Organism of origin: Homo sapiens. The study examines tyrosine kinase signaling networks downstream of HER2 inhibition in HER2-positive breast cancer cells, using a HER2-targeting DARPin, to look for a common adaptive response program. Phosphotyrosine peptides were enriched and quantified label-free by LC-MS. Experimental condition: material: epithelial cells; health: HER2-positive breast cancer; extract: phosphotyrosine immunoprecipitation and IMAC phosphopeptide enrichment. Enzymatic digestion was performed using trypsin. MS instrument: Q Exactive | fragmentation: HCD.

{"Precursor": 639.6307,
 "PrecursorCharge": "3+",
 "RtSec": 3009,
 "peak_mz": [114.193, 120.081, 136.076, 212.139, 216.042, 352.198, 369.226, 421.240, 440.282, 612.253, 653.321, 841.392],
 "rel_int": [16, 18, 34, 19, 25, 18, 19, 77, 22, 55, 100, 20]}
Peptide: [+229.1629]-ARPATDSFDDY[+79.9663]PPR
Certainty: tentative
Precursor neutral mass: 1915.870 Da
Ions assigned: {"b10++": 653.321, "b6++": 421.240, "y4": 612.253, "immonium Y": 136.076, "immonium Y(ph)": 216.042, "b2-NH3": 440.282, "y3": 369.226, "y3-NH3": 352.198, "immonium F": 120.081}